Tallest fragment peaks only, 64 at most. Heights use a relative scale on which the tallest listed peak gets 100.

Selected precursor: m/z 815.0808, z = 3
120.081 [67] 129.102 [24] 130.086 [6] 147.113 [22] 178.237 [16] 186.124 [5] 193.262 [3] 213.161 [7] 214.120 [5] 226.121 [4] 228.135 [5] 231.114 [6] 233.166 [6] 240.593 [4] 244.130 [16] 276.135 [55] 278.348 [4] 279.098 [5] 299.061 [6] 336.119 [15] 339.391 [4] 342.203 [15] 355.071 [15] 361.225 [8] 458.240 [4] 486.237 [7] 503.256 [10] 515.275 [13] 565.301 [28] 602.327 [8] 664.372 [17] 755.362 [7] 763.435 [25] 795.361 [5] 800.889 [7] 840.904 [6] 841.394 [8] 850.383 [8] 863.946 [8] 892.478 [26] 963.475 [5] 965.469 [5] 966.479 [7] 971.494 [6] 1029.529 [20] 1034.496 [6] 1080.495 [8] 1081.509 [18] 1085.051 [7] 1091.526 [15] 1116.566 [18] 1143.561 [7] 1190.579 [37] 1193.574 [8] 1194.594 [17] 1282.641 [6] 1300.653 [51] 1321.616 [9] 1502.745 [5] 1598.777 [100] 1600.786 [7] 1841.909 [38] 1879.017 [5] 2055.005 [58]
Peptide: AGFINVDKPSNPSSHEVVSW[+31.9898]IK (prob. 85%)
Modified residues: dioxidation on W20 | Chemical formula: C109H167N29O35 | Monoisotopic mass: 2442.2179 Da | Intensity explained: 67% | Bonds covered: 14 of 21 | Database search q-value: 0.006 | Measured neutral mass: 2442.221 Da | Stretches of unproven order: A1-F3, P9-S10, P12-S13, S14-H15, S19-I21
Peaks accounted for:
* 120.081 = F immonium
* 129.102 = y1-H2O
* 130.086 = y1-NH3
* 147.113 = y1
* 186.124 = int(NV-CO)
* 214.120 = int(NV)
* 228.135 = int(IN)
* 244.130 = int(DK)
* 276.135 = b3
* 486.237 = b5-NH3
* 503.256 = b5
* 515.275 = b10 2+
* 565.301 = y4
* 602.327 = b6
* 664.372 = y5
* 763.435 = y6
* 840.904 = b16 2+
* 863.946 = y15 2+
* 892.478 = y7
* 1029.529 = b10
* 1116.566 = y9
* 1143.561 = b11
* 1282.641 = y11-H2O
* 1300.653 = y11
* 1598.777 = y14
* 1841.909 = y16
* 2055.005 = y18

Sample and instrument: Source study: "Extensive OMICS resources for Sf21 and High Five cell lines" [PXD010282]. The study's record names Spodoptera frugiperda and Trichoplusia ni. Experimental condition: strain: High Five; material: cells; extract: tryptic peptides, high pH reversed-phase prefractionated; method: MaxQuant Andromeda peak list, HCD FTMS. Enzyme used for proteolysis: trypsin. Charge deconvolution was applied to those fragments whose charge was readable.